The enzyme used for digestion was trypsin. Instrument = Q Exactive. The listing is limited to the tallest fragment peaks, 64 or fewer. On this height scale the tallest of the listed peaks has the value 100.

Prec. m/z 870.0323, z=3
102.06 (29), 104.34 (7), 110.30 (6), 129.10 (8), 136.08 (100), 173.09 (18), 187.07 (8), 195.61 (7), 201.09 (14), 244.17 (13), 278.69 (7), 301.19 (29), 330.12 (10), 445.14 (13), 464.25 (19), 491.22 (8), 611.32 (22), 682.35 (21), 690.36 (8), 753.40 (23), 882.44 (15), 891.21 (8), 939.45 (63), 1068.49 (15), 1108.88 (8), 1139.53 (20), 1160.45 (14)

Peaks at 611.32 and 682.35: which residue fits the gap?
Here the gap is 71.03, a match for alanine (A) with its residue mass of 71.04.

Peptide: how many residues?
23 amino acid residues.

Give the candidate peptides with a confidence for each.
EAM[Oxidation]DEIGHDYYEAEGEAAFYGPK
Match confidence: 99%

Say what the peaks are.
136.08 = immonium Y | 939.45 = y9 | 102.06 = a1 | 301.19 = y3 | 753.40 = y7 | 611.32 = y5 | 682.35 = y6 | 1139.53 = y11 | 464.25 = y4 | 173.09 = a2 | 882.44 = y8 | 1068.49 = y10 | 201.09 = b2 | 244.17 = y2 | 445.14 = b4-H2O | 330.12 = b3-H2O | 187.07 = internal-EG | 129.10 = y1-H2O

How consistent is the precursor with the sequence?
With a calculated m/z of 870.0322, the error comes to +0.1 ppm.

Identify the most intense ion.
m/z 136.08 is labelled immonium Y, which refers to the immonium ion of tyrosine.